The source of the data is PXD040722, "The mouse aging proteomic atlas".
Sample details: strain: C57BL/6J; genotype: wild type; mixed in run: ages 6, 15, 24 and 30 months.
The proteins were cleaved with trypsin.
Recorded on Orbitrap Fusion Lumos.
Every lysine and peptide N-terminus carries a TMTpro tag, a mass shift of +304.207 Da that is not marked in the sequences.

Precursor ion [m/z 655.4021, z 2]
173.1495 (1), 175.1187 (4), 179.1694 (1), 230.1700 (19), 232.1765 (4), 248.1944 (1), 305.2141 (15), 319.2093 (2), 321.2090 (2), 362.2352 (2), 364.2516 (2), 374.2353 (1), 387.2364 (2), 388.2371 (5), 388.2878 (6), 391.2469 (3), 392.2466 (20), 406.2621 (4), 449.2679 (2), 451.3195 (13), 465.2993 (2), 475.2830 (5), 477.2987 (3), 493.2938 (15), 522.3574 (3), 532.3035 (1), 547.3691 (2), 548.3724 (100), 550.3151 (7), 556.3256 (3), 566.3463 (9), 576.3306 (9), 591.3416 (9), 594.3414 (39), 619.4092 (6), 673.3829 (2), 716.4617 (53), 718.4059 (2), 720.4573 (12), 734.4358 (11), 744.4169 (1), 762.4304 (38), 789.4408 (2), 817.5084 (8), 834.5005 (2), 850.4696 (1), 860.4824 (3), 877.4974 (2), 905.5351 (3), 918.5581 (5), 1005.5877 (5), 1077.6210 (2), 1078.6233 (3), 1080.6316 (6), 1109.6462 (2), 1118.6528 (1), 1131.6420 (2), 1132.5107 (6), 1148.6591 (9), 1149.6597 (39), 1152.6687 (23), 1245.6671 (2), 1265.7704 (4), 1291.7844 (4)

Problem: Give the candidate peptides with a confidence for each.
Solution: STTPAPK [very high]

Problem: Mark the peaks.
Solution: 305.2141 = intact tag | 364.2516 = a1 | 392.2466 = b1 | 451.3195 = y1 | 465.2993 = a2 | 475.2830 = b2-H2O | 493.2938 = b2 | 548.3724 = y2 | 566.3463 = a3 | 576.3306 = b3-H2O | 594.3414 = b3 | 619.4092 = y3 | 673.3829 = b4-H2O | 716.4617 = y4 | 734.4358 = a5 | 744.4169 = b5-H2O | 762.4304 = b5 | 817.5084 = y5 | 918.5581 = y6

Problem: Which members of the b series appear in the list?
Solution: b1, b2, b3 and b5.

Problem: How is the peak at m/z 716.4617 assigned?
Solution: m/z 716.4617 is labelled y4, which refers to the last 4 residues (PAPK), charge 1+.